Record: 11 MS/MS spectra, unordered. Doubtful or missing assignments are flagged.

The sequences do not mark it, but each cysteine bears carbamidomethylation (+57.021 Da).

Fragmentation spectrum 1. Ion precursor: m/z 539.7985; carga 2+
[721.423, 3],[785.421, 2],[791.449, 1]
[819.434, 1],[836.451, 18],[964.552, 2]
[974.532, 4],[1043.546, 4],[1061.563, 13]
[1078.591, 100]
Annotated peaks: 721.423 is y6 | 785.421 is b7 | 819.434 is y7-NH3 | 836.451 is y7 | 964.552 is y8 | 1078.591 is precursor
Leading candidate: NKDVKEAFK
Reliability: 75%
Other possibilities: NKDNVK[hydroxyisobutyryl]FK 10%

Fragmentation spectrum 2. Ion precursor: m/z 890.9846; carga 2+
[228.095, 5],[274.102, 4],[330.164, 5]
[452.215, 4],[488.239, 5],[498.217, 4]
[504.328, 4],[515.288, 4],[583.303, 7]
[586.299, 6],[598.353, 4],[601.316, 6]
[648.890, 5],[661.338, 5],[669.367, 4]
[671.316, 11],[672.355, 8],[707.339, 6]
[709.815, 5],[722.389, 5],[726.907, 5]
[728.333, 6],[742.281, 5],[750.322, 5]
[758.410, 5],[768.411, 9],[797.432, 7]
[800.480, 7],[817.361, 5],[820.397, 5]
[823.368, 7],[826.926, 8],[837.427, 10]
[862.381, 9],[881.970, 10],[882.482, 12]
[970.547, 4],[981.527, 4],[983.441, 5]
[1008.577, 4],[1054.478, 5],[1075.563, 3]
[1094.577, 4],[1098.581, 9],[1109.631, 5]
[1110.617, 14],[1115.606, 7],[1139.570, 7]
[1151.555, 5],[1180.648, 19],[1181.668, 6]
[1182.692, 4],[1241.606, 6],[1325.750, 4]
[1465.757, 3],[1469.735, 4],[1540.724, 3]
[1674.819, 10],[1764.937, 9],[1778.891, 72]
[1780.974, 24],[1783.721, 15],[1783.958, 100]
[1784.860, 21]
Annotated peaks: 330.164 is b3 | 488.239 is b5 | 515.288 is b10^2 | 583.303 is b6-H2O | 601.316 is b6 | 672.355 is b7 | 881.970 is precursor-H2O^2 | 882.482 is precursor-NH3^2 | 1008.577 is y8 | 1109.631 is y9 | 1180.648 is y10 | 1780.974 is precursor
Leading candidate: TIDSALATQKYSVAVK[hydroxyisobutyryl]
Reliability: 35%
Other possibilities: TIDSALATQK[hydroxyisobutyryl]YSVAVK 5%; none of these 60%

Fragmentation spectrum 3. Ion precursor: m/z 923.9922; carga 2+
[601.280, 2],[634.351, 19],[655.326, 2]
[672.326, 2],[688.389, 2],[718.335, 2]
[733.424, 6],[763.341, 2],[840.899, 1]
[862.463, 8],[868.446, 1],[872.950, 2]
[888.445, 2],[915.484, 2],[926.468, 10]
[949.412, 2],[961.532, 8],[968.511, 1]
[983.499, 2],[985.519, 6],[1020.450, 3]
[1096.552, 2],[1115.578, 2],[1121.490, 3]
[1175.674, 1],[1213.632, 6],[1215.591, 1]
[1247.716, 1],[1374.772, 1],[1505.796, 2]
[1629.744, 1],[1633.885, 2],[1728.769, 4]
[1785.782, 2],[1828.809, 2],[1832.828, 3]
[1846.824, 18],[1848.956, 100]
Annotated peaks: 601.280 is b5 | 634.351 is y6 | 672.326 is b6 | 733.424 is y7 | 862.463 is y8 | 868.446 is b7-H2O | 915.484 is precursor-NH3^2 | 961.532 is y9 | 968.511 is b8-NH3 | 985.519 is b8 | 1096.552 is b9-H2O | 1175.674 is y10 | 1213.632 is b10 | 1374.772 is y12
Leading candidate: ETLEQAK[hydroxyisobutyryl]VEVPVGSFK
Reliability: 40%
Other possibilities: none of these 60%

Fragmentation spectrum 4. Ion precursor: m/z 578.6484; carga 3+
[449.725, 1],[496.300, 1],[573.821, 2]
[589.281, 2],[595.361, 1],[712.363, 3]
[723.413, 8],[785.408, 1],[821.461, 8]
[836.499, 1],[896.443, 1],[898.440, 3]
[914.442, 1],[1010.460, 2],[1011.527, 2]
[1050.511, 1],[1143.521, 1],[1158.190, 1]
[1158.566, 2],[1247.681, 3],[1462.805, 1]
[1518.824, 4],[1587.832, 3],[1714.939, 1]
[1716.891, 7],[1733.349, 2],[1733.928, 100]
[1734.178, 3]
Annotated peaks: 449.725 is b6^2 | 712.363 is b5 | 723.413 is y6 | 785.408 is b12-H2O^2 | 836.499 is y7 | 898.440 is b6 | 1011.527 is b7 | 1462.805 is y11 | 1587.832 is b12 | 1733.928 is precursor
Leading candidate: RDPK[hydroxyisobutyryl]EWIPRPPEK
Reliability: 35%
Other possibilities: none of these 65%

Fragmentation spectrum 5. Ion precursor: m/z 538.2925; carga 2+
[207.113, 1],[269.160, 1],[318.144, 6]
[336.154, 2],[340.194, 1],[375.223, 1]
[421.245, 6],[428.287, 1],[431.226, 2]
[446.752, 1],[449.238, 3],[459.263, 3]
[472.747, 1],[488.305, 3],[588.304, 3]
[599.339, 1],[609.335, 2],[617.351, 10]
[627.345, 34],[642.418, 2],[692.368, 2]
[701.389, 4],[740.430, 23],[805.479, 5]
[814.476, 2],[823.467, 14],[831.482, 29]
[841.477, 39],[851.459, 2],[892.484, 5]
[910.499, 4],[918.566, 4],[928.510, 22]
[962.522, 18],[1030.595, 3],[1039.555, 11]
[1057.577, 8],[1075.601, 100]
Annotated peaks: 207.113 is a2 | 269.160 is y2 | 318.144 is b3-H2O | 336.154 is b3 | 340.194 is y3 | 421.245 is y7^2 | 431.226 is b4-H2O | 449.238 is b4 | 472.747 is b8^2 | 609.335 is y5-H2O | 627.345 is y5 | 740.430 is y6 | 823.467 is y7-H2O | 841.477 is y7 | 910.499 is y8-H2O | 928.510 is y8
Leading candidate: FSTLSK[Lactyl]AHL
Reliability: 90%
Other possibilities: none in contention

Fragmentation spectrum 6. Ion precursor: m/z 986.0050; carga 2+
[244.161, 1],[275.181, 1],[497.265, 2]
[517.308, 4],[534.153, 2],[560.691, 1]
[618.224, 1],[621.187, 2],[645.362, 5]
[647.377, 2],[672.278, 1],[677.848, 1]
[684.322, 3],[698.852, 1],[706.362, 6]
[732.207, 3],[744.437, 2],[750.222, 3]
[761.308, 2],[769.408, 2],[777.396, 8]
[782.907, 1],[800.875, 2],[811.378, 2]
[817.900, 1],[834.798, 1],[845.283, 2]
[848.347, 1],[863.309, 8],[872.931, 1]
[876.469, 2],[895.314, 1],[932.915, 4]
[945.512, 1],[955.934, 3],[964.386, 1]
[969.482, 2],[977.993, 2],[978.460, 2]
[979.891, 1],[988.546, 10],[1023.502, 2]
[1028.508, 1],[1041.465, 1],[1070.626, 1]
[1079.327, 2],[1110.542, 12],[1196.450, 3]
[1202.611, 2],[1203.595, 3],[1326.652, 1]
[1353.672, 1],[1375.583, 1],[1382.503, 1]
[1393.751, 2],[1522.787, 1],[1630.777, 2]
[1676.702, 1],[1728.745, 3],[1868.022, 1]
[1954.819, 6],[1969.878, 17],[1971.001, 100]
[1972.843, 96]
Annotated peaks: 517.308 is y3 | 645.362 is y4 | 706.362 is y11-H2O^2 | 744.437 is y5 | 769.408 is b7 | 872.931 is y14^2 | 1202.611 is y9 | 1326.652 is b12 | 1971.001 is precursor
Leading candidate: LLEEGNIEEAEVQK[hydroxyisobutyryl]QR
Reliability: 35%
Other possibilities: none of these 65%

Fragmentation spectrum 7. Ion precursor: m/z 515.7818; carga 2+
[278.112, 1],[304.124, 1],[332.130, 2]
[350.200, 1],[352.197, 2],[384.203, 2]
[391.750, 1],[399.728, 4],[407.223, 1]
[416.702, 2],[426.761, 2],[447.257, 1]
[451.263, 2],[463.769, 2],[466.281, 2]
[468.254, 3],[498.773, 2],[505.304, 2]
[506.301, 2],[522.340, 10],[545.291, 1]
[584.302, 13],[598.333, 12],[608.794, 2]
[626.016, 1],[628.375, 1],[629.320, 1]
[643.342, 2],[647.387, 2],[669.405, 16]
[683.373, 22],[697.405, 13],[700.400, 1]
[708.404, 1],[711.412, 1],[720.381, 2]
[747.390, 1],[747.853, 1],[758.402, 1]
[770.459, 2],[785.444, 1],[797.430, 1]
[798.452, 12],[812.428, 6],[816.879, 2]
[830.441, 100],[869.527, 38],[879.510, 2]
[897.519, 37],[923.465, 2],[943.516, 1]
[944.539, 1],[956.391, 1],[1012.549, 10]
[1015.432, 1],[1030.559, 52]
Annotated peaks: 352.197 is int HK[hydroxyisobutyryl] | 384.203 is int FVH | 399.728 is b6^2 | 447.257 is b4 | 451.263 is int VHK[hydroxyisobutyryl] | 584.302 is y4 | 598.333 is int FVHK[hydroxyisobutyryl] | 683.373 is y5 | 770.459 is a6 | 798.452 is b6 | 812.428 is y6-H2O | 830.441 is y6 | 869.527 is a7 | 879.510 is b7-H2O | 897.519 is b7 | 943.516 is y7 | 1030.559 is precursor
Leading candidate: SLFVHK[hydroxyisobutyryl]VD
Reliability: 90%
Other possibilities: none in contention

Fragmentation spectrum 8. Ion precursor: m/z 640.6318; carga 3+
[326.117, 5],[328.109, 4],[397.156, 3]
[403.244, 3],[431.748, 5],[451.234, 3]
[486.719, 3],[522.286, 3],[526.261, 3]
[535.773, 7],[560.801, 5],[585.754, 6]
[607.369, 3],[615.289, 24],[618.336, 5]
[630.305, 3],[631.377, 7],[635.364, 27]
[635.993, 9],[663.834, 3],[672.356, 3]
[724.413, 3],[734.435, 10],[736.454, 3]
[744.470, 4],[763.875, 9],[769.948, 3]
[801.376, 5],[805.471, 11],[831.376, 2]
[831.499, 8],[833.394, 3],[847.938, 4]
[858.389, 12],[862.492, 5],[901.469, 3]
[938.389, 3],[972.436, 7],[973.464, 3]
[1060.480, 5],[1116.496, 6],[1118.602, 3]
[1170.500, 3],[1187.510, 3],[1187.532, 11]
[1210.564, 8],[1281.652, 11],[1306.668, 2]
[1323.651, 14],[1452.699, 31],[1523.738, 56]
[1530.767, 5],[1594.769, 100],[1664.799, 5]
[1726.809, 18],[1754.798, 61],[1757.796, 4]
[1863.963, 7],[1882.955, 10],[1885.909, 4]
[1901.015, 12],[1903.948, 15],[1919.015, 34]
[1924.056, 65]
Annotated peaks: no assignments
Leading candidate: no peptide assigned

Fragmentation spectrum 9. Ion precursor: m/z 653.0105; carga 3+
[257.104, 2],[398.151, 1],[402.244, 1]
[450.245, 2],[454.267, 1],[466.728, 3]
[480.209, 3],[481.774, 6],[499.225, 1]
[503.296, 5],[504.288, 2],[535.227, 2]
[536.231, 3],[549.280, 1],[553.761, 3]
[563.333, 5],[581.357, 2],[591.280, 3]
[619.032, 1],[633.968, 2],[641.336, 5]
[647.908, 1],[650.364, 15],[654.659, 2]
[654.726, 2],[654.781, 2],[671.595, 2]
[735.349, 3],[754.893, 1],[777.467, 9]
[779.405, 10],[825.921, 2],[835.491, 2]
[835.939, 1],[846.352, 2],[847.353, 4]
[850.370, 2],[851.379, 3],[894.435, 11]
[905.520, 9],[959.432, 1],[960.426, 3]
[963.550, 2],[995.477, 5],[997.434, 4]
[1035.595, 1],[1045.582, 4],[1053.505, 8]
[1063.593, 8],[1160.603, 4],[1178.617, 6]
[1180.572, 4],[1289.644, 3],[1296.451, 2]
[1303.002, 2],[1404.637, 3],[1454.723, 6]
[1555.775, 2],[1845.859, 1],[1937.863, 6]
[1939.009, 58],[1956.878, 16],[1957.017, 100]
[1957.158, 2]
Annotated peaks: 402.244 is y3 | 450.245 is b4 | 481.774 is b9^2 | 503.296 is y4 | 553.761 is y10-NH3^2 | 563.333 is b5 | 650.364 is y5 | 777.467 is b6 | 779.405 is y6 | 825.921 is b15-H2O^2 | 894.435 is y7 | 905.520 is b8 | 995.477 is y8 | 1035.595 is a10 | 1045.582 is b10-H2O | 1063.593 is b10 | 1160.603 is b11-H2O | 1178.617 is b11 | 1180.572 is y11 | 1289.644 is b12-H2O | 1454.723 is b13 | 1555.775 is b14 | 1957.017 is precursor
Leading candidate: LHQALK[hydroxyisobutyryl]GAGTDEFTLNR
Reliability: 90%
Other possibilities: none in contention

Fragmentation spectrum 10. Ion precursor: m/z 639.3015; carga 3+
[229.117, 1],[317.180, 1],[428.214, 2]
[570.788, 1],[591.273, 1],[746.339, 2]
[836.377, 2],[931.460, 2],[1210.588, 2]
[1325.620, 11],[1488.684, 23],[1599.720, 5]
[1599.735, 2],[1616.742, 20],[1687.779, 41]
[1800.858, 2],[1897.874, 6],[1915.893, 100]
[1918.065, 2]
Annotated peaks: 229.117 is b2 | 428.214 is b4 | 591.273 is b5 | 931.460 is y6 | 1210.588 is y9 | 1325.620 is y10 | 1488.684 is y11 | 1599.720 is y12-NH3 | 1616.742 is y12 | 1687.779 is y13 | 1800.858 is y14 | 1915.893 is precursor
Leading candidate: DLAQYDAAHHEEFK[hydroxyisobutyryl]R
Reliability: 80%
Other possibilities: none of these 20%

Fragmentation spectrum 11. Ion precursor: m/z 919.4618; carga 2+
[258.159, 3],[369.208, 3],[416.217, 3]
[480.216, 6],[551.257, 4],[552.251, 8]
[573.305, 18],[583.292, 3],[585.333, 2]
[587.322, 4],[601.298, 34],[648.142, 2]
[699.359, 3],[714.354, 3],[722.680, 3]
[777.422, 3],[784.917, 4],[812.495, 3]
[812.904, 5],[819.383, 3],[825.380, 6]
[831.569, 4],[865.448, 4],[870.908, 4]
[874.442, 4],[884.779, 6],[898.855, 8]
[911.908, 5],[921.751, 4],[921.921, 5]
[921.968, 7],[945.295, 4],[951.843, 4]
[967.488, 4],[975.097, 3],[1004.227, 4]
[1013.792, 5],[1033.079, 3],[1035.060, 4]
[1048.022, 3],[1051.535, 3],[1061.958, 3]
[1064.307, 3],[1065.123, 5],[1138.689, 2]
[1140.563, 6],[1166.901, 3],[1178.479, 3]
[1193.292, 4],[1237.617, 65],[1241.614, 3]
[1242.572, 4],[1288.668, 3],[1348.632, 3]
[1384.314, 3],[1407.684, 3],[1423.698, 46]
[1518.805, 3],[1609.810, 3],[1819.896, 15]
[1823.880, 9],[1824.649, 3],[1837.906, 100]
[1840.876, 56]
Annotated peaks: 416.217 is y4-CH4SO | 480.216 is y4 | 551.257 is y5 | 573.305 is a5 | 583.292 is b5-H2O | 601.298 is b5 | 1140.563 is y9 | 1237.617 is y10 | 1423.698 is y11 | 1609.810 is y13 | 1837.906 is precursor
Leading candidate: IDSVWPFEK[hydroxyisobutyryl]VADAM[Oxidation]K
Reliability: 35%
Other possibilities: none of these 65%

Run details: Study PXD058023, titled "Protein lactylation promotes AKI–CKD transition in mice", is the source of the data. Sample species: Mus musculus. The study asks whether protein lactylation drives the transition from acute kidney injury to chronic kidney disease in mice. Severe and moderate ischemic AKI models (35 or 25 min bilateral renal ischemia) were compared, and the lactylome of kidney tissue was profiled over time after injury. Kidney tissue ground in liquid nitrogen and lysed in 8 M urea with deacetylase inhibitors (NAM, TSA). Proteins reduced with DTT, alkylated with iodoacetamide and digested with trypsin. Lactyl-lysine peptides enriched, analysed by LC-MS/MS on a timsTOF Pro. Protein cleavage by trypsin. Tandem mass spectra were obtained on timsTOF Pro. Where isotope peaks gave a fragment's charge, it was converted to its singly charged m/z.